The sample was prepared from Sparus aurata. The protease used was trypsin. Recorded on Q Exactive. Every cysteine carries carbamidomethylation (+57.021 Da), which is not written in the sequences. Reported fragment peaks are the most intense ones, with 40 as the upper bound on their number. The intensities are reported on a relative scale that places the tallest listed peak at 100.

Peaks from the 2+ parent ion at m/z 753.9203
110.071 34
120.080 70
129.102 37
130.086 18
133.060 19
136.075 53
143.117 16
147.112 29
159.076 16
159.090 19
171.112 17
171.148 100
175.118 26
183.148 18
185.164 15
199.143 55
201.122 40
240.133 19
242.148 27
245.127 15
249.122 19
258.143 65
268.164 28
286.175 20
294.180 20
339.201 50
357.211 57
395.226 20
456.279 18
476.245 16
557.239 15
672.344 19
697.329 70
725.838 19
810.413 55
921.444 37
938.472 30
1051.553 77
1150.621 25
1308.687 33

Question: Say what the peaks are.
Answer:
171.148  a2
1051.553  y9
697.329  y6
120.080  imm. F
258.143  int VSA
357.211  b4
810.413  y7
199.143  b2
339.201  b4-H2O
129.102  y1-H2O
921.444  y8-NH3
1308.687  y12
938.472  y8
147.112  y1
268.164  b3-H2O
242.148  int LQ
1150.621  y10
286.175  b3
294.180  y2
395.226  y3
249.122  int TF
240.133  int VSA-H2O
456.279  b5
130.086  y1-NH3
171.112  int AV
143.117  int AV-CO
159.076  int SA

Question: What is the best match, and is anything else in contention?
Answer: VVSAVLQLGNMTFK
Match probability: 0.99